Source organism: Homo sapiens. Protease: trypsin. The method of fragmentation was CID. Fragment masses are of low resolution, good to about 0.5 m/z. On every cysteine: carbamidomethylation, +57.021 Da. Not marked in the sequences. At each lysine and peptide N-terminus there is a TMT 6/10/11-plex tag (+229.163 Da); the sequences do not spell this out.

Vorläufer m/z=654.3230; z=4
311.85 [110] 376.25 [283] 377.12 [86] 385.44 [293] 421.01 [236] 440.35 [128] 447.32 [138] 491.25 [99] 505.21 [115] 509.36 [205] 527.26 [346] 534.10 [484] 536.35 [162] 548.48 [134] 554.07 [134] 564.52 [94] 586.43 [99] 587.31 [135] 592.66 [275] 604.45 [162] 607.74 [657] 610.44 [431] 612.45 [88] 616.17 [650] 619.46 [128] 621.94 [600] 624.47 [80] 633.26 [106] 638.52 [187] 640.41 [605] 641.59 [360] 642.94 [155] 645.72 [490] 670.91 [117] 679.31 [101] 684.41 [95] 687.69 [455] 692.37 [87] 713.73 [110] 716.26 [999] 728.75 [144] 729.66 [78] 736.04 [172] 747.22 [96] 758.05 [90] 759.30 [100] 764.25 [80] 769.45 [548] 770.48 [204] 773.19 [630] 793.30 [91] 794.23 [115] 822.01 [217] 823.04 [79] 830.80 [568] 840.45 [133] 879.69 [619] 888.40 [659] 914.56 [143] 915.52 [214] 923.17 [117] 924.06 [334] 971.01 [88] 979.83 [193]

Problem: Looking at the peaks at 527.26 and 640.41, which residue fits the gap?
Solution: With a residue mass of 113.08, leucine or isoleucine (L/I) matches the gap of 113.15.

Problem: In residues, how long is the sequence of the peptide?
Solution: Residues: 21.

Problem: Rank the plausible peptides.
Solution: PLSIEADDNGCFPLDGHVLCR
How sure: 0.99

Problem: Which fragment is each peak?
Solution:
440.35,b(2)
509.36,b(3)-H2O
527.26,b(3)
607.74,y(10) 2+
612.45,b(10)-H2O 2+ or a(4)
616.17,y(16) 3+
640.41,b(4)
684.41,y(5)
687.69,y(11) 2+
716.26,y(12) 2+
769.45,b(5)
770.48,b(5) isotope
773.19,y(13) 2+
830.80,y(14) 2+
840.45,b(6)

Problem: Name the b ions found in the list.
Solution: b2, b3, b4, b5 and b6.

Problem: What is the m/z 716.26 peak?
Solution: m/z 716.26: y(12) 2+, the last 12 residues (GCFPLDGHVLCR), charge 2+.